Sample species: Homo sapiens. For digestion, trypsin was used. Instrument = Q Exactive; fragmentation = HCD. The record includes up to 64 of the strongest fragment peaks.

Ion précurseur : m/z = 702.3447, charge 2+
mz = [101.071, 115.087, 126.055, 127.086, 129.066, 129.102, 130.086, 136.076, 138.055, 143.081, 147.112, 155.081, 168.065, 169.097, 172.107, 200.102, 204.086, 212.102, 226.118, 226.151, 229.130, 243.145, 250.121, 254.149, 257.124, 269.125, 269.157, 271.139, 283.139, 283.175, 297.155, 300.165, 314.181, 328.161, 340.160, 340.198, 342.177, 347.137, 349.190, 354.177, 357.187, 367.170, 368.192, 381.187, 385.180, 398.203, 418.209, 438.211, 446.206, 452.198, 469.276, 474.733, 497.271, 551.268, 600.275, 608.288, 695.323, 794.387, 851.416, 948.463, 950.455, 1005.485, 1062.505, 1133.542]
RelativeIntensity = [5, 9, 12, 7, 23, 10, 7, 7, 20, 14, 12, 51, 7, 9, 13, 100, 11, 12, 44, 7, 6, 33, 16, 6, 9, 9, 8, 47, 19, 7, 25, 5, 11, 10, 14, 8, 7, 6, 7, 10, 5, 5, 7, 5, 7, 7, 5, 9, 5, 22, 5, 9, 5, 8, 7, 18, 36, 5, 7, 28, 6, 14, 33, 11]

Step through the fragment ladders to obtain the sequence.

Neutral mass 1402.675 Da (precursor m/z 702.3447, 2+).

y ladder, read from the C-terminal end, beginning with water plus a proton (19.018):
y1 147.112: +128.094 = K
y2 250.121: +103.009 = C
y3 349.190: +99.069 = V
y4 452.198: +103.008 = C
y5 551.268: +99.070 = V
y6 608.288: +57.020 = G
y7 695.323: +87.035 = S
y8 794.387: +99.064 = V
y9 851.416: +57.029 = G
y10 948.463: +97.047 = P
y11 1005.485: +57.022 = G
y12 1062.505: +57.020 = G
y13 1133.542: +71.037 = A
End of the y ladder to MH+: 270.14 = a gap, perhaps N + R

Start at 1.007 (a proton) and follow the b series from the N-terminus:
b? 129.066: +128.059 = a gap, perhaps Q, or A + G
b? 200.102: +71.036 = A
b? 271.139: +71.037 = A
b? 342.177: +71.038 = A

Partial sequence: {128.059}AAAGGPGVSGVCVCK.

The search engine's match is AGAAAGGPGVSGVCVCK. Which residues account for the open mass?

The gap of 128.059 is AG, calculated 128.059.
Total: 1402.670 Da calculated, 1402.675 Da from the precursor.

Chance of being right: 99%
Fragment annotation: 101.071 [a2], 115.087 [int(AA-CO)], 127.086 [int(GP-CO)], 129.066 [b2], 129.102 [y1-H2O], 130.086 [y1-NH3], 143.081 [int(AA)], 147.112 [y1], 155.081 [int(GP)], 172.107 [a3], 200.102 [b3], 212.102 [int(GGP)], 243.145 [a4], 250.121 [y2], 254.149 [int(PGV)], 257.124 [int(AAGG)], 269.125 [int(GGPG)], 271.139 [b4], 283.139 [int(AGGP)], 314.181 [a5], 342.177 [b5], 347.137 [int(SGVC)], 349.190 [y3], 381.187 [b6-H2O], 398.203 [int(PGVSG)], 438.211 [b7-H2O], 452.198 [y4], 474.733 [y10²⁺], 497.271 [int(PGVSGV)], 551.268 [y5], 608.288 [y6], 695.323 [y7], 794.387 [y8], 851.416 [y9], 948.463 [y10], 1005.485 [y11], 1062.505 [y12], 1133.542 [y13]